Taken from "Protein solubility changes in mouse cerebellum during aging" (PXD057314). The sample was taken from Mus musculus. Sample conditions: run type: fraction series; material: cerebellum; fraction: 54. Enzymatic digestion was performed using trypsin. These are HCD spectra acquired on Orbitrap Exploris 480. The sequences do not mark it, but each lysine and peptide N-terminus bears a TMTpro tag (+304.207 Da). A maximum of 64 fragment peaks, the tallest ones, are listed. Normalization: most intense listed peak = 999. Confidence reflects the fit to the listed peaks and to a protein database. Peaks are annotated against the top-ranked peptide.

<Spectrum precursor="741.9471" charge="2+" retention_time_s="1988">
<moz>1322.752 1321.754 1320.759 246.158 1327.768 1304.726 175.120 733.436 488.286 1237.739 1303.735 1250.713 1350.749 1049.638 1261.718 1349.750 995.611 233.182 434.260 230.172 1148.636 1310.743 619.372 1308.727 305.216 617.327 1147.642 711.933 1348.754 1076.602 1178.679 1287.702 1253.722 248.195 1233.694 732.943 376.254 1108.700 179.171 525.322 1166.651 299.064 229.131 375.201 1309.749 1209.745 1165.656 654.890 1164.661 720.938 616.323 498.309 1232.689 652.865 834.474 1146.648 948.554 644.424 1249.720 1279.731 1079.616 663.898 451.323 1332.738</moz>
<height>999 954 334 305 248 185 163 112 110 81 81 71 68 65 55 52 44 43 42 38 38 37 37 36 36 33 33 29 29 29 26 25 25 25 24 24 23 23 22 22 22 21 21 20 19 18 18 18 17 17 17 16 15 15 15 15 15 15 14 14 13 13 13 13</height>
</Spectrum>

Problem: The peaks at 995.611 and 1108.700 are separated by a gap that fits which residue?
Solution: The peaks are 113.089 apart, matching leucine or isoleucine (L/I) with residue mass 113.084.

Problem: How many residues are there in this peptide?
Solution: Number of residues: 7.

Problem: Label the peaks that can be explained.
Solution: y2 at 246.158 | y1 at 175.120 | precursor-NH3^2 at 733.436 | y4 at 488.286 | b5 at 1237.739 | y6 at 1049.638 | b3 at 995.611 | b1 at 434.260 | b5^2 at 619.372 | intact tag at 305.216 | y5 at 617.327 | precursor-H2O^2 at 732.943 | b4 at 1108.700 | y6^2 at 525.322 | y2-NH3 at 229.131 | y3 at 375.201 | a5 at 1209.745 | b6^2 at 654.890

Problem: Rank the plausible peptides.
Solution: EKELEAR (99%)

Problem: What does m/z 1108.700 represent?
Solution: m/z 1108.700 corresponds to b4, i.e. the first 4 residues (EKEL), charge 1+.